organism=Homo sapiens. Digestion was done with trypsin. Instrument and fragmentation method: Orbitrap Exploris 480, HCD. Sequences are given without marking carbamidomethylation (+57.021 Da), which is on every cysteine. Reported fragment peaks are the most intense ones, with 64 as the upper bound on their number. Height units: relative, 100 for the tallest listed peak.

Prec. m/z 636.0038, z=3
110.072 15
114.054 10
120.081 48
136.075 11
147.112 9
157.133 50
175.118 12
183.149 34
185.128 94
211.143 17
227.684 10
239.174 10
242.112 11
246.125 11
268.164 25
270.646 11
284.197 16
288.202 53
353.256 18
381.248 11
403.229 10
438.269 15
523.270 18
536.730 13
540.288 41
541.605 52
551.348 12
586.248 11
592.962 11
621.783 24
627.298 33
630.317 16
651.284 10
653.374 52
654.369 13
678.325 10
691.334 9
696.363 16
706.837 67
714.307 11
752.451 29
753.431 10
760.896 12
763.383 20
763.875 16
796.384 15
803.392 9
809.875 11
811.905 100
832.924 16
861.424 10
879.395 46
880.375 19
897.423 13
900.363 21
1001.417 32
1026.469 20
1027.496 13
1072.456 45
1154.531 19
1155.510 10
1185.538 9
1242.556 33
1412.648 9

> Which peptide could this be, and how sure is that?
ALVPLGIGIATGEQCHNR (confidence 99%)

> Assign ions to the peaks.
[(110.072, "immonium H"), (157.133, "a2"), (175.118, "y1"), (183.149, "int. PL-CO"), (185.128, "b2"), (211.143, "int. PL"), (268.164, "int. PLG"), (284.197, "b3"), (353.256, "a4"), (381.248, "b4"), (438.269, "int. PLGIG"), (536.730, "y9²⁺"), (541.605, "y15³⁺"), (551.348, "b6"), (586.248, "y4"), (621.783, "y11²⁺"), (630.317, "precursor-NH3³⁺"), (678.325, "y12²⁺"), (706.837, "y13²⁺"), (714.307, "y5"), (763.383, "y14²⁺"), (803.392, "y15-NH3²⁺"), (811.905, "y15²⁺"), (900.363, "y7"), (1001.417, "y8"), (1072.456, "y9"), (1185.538, "y10"), (1242.556, "y11"), (1412.648, "y13")]